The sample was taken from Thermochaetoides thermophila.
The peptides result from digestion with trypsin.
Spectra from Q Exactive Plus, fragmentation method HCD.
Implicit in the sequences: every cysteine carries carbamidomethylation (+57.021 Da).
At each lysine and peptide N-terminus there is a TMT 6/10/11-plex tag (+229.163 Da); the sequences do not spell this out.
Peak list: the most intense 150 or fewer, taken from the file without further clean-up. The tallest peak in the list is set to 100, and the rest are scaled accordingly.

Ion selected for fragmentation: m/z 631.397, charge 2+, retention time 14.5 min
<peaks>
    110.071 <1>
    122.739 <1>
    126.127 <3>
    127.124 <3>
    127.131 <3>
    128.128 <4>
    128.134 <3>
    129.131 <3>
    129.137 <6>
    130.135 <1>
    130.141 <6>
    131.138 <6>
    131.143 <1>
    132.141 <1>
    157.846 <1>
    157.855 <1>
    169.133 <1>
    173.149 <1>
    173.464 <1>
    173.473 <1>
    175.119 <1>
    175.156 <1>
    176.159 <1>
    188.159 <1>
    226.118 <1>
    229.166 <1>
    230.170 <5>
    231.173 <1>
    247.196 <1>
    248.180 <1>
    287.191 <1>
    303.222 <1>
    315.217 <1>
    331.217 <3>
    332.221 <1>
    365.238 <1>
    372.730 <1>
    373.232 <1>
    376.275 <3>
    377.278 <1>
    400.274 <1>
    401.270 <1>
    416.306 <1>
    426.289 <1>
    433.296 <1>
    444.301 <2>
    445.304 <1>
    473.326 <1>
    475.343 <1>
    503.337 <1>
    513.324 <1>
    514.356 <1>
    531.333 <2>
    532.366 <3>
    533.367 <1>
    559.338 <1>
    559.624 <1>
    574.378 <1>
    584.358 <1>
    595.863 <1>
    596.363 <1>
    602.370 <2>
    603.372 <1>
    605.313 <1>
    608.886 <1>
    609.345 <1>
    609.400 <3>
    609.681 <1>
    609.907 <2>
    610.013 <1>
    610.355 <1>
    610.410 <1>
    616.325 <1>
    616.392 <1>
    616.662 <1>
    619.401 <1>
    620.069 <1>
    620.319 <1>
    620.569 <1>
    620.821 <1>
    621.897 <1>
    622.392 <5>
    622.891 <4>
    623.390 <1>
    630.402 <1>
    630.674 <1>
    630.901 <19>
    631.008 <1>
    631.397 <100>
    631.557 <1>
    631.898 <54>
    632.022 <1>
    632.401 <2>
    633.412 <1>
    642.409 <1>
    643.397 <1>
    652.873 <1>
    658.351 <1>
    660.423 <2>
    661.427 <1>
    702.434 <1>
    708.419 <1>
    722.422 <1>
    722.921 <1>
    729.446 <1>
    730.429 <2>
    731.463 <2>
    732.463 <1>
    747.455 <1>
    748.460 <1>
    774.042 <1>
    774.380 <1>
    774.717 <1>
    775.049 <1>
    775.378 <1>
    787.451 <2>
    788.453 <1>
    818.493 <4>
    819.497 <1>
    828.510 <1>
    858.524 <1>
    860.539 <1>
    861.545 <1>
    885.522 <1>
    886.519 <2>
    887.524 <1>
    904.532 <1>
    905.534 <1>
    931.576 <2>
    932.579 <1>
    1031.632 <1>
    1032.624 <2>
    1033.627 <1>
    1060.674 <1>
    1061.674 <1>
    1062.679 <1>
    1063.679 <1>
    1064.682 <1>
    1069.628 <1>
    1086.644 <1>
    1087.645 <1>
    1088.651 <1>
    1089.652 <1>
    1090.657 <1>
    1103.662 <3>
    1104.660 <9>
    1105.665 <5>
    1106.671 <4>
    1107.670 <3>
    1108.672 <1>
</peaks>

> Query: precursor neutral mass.
The neutral mass is 1260.779 Da, from (m/z − 1.00728) × 2.

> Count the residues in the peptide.
Length: 8 residues.

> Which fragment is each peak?
126.127 reporter ion
127.124 reporter ion
127.131 reporter ion
128.128 reporter ion
128.134 reporter ion
129.131 reporter ion
129.137 reporter ion
130.135 reporter ion
130.141 reporter ion
131.138 reporter ion
131.143 reporter ion
132.141 reporter ion+i
230.170 tag ion
231.173 tag ion+i
303.222 a1
331.217 b1
332.221 b1+i
376.275 y1
377.278 y1+i
416.306 a2
426.289 b2-H2O
444.301 b2
445.304 b2+i
475.343 y2
503.337 a3
513.324 b3-H2O
514.356 y3-H2O
531.333 b3
532.366 y3
533.367 y3+i
574.378 a4
584.358 b4-H2O
602.370 b4
603.372 b4+i
622.392 prec-H2O^2
622.891 prec-H2O^2+i
623.390 prec-H2O^2+2i
631.397 prec^2
631.898 prec^2+i
632.401 prec^2+2i
642.409 y4-H2O
643.397 y4-NH3
660.423 y4
661.427 y4+i
702.434 a5
730.429 b5
731.463 y5
732.463 y5+i
787.451 b6
788.453 b6+i
818.493 y6
819.497 y6+i
858.524 a7
886.519 b7
887.524 b7+i
931.576 y7
932.579 y7+i

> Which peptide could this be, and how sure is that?
1. TLSAQGVK 0.99

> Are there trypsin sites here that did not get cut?
No missed cleavages.

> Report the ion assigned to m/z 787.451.
The peak at m/z 787.451 comes from b6, that is, the first 6 residues (TLSAQG), charge 1+.

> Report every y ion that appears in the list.
y1, y2, y3, y4, y5, y6 and y7.

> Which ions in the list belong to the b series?
b1, b2, b3, b4, b5, b6 and b7.